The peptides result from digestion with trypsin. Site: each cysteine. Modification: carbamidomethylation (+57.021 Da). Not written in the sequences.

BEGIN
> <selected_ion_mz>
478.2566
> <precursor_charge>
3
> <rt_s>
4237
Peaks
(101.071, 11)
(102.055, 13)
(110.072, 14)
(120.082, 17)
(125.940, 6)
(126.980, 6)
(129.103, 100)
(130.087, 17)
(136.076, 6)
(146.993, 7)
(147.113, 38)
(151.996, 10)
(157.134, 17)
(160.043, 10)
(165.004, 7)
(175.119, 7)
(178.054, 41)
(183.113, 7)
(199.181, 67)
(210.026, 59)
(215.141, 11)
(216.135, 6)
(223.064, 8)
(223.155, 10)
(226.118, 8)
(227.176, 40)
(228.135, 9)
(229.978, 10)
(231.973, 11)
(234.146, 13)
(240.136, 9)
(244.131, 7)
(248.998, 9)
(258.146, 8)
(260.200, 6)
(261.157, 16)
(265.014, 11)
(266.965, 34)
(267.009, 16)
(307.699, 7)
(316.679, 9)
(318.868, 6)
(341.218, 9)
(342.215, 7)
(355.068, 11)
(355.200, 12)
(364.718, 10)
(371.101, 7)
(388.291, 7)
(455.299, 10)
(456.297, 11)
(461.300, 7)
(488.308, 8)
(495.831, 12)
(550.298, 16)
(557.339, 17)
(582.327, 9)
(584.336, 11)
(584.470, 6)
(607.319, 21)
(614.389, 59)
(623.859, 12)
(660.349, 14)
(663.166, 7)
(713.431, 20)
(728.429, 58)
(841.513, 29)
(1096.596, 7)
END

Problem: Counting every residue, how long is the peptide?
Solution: The peptide has 14 residues.

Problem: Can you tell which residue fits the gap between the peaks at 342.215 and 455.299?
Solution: gap=113.084; residue=leucine or isoleucine (L/I); residue mass=113.084

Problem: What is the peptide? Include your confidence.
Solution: {"GKGVLENQGAAFNK": 0.99}

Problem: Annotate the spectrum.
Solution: [(101.071, "immonium Q"), (102.055, "immonium E"), (120.082, "immonium F"), (129.103, "y1-H2O+"), (130.087, "y1-NH3+"), (147.113, "y1+"), (226.118, "b3-NH3+"), (240.136, "y4++"), (244.131, "y2-NH3+"), (261.157, "y2+"), (342.215, "b4+"), (455.299, "b5+"), (550.298, "y5+"), (584.336, "b6+"), (607.319, "y6+")]

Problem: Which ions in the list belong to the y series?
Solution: y1, y2, y4, y5 and y6.

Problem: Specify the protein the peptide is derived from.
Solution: Bifunctional autolysin (atl, P0C5Z8), residues 1095 to 1108 (not unique: other genes encoding it, 16).